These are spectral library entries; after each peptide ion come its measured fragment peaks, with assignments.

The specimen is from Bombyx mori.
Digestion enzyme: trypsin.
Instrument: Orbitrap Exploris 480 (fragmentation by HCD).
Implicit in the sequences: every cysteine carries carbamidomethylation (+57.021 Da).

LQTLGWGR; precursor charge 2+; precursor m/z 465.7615
101.071 (7)[Q immonium]  104.053 (13)
110.071 (52)  120.081 (85)
128.107 (7)  129.102 (10)
130.086 (5)  131.118 (27)
133.032 (11)  136.076 (21)
147.113 (6)  150.059 (25)
159.092 (7)[W immonium]  166.061 (14)
175.119 (13)[y_1]  208.097 (6)
215.139 (8)  223.156 (37)
225.124 (10)[b_2-NH3]  232.141 (6)[y_2]
234.124 (8)  242.150 (15)[b_2]
251.151 (100)  290.162 (12)
316.180 (5)  334.187 (5)
352.195 (12)  364.235 (14)
400.215 (6)[y_7-H2O 2+]  418.219 (4)[y_3]
448.230 (7)  470.237 (57)
475.242 (26)[y_4]  588.327 (18)[y_5]
633.300 (24)  689.374 (69)[y_6]
752.374 (15)  780.368 (5)
800.407 (11)[y_7-NH3]  817.433 (8)[y_7]
ID confidence: confident, 99%

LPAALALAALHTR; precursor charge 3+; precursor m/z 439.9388
141.102 (45)[int. PA-CO]  143.082 (10)[int. AA]
147.113 (18)  157.134 (39)[int. AL-CO]
159.092 (17)  162.092 (15)
169.098 (41)[int. PA]  170.061 (10)
175.119 (31)[y_1]  183.150 (25)[a_2]
185.129 (35)[int. AL]  207.117 (19)[y_3 2+]
211.145 (24)[b_2]  240.135 (48)[int. PAA]
256.166 (44)[int. AAL]  263.659 (12)[y_4 2+]
276.167 (19)[y_2]  299.175 (14)[y_5 2+]
325.225 (14)[a_4]  327.204 (23)[int. AALA]
334.698 (15)[y_6 2+]  353.219 (25)[b_4]
391.241 (13)[y_7 2+]  396.261 (10)
402.245 (24)[y_12 3+]  413.227 (54)[y_3]
424.256 (36)[int. PAALA]  426.757 (15)[y_8 2+]
518.819 (10)[y_10 2+]  526.311 (39)[y_4]
537.341 (24)[b_6]  547.302 (14)
597.349 (68)[y_5]  608.378 (14)
668.386 (100)[y_6]  694.372 (10)
781.470 (49)[y_7]  852.507 (63)[y_8]
965.586 (16)[y_9]  1036.632 (10)[y_10]
ID confidence: confident, 99%

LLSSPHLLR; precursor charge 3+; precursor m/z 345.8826
110.072 (43)[H immonium]  120.081 (75)
128.107 (44)  129.102 (39)
130.087 (23)  136.076 (20)
141.103 (21)  143.118 (16)
147.077 (25)[int. SS-CO]  147.113 (41)
158.092 (16)[y_1-NH3]  171.113 (13)
175.072 (13)[int. SS]  175.119 (95)[y_1]
183.113 (21)[int. LS-H2O]  199.181 (50)[a_2]
201.124 (16)[int. LS]  233.165 (17)
235.119 (31)[int. PH]  244.166 (43)
248.654 (18)  251.121 (25)
269.677 (74)[y_4 2+]  288.205 (26)[y_2]
297.180 (21)  301.188 (32)
318.204 (100)[y_5 2+]  355.706 (13)
361.719 (13)[y_6 2+]  371.204 (14)
401.288 (52)[y_3]  414.273 (29)
469.257 (19)  538.347 (52)[y_4]
561.341 (40)  577.351 (14)
593.355 (20)  635.400 (74)[y_5]
722.433 (19)[y_6]  809.464 (30)[y_7]
ID confidence: confident, 99%

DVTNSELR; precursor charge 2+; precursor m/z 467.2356
101.071 (2)  127.087 (5)
128.107 (2)  129.066 (1)
142.087 (6)  157.134 (2)
158.093 (2)[y_1-NH3]  169.097 (4)
173.129 (3)[int. VT-CO]  175.119 (12)[y_1]
187.108 (100)[a_2]  201.124 (2)[int. VT]
215.103 (17)[b_2]  216.099 (5)[int. TN]
271.177 (3)[y_2-NH3]  288.203 (14)[y_2]
298.140 (2)[b_3-H2O]  316.152 (2)[b_3]
342.669 (2)  351.183 (1)[y_6-H2O 2+]
351.677 (2)[y_6-NH3 2+]  414.163 (2)
417.244 (3)[y_3]  449.716 (1)
487.256 (1)[y_4-NH3]  504.279 (15)[y_4]
601.295 (7)[y_5-NH3]  603.302 (2)
604.312 (3)  618.322 (21)[y_5]
675.345 (3)  701.361 (3)[y_6-H2O]
702.344 (7)[y_6-NH3]  719.370 (66)[y_6]
729.360 (2)  732.372 (2)
748.400 (3)  819.413 (4)
828.421 (2)  829.413 (2)
ID confidence: confident, 99%

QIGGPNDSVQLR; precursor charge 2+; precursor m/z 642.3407
136.076 (12)  157.134 (5)
158.093 (5)[y_1-NH3]  169.134 (7)
175.119 (42)[y_1]  196.145 (33)
197.129 (29)  201.124 (6)
212.103 (8)[int. PN]  214.156 (58)[a_2]
224.140 (10)[b_2-H2O]  225.124 (11)[b_2-NH3]
242.151 (8)[b_2]  277.119 (6)
281.162 (5)[b_3-H2O]  282.145 (11)[b_3-NH3]
288.204 (8)[y_2]  305.114 (6)
321.157 (8)  338.183 (5)[b_4-H2O]
416.263 (16)[y_3]  456.234 (7)[y_8-NH3 2+]
464.747 (19)[y_8 2+]  485.252 (25)
515.333 (9)[y_4]  602.364 (33)[y_5]
624.277 (7)  633.336 (38)[p-H2O 2+]
655.390 (5)  717.392 (20)[y_6]
814.410 (6)[y_7-NH3]  831.434 (16)[y_7]
842.404 (5)  880.454 (5)
928.488 (25)[y_8]  981.505 (8)
985.509 (17)[y_9]  1025.501 (5)[y_10-NH3]
1042.530 (100)[y_10]  1155.623 (6)[y_11]
ID confidence: confident, 99%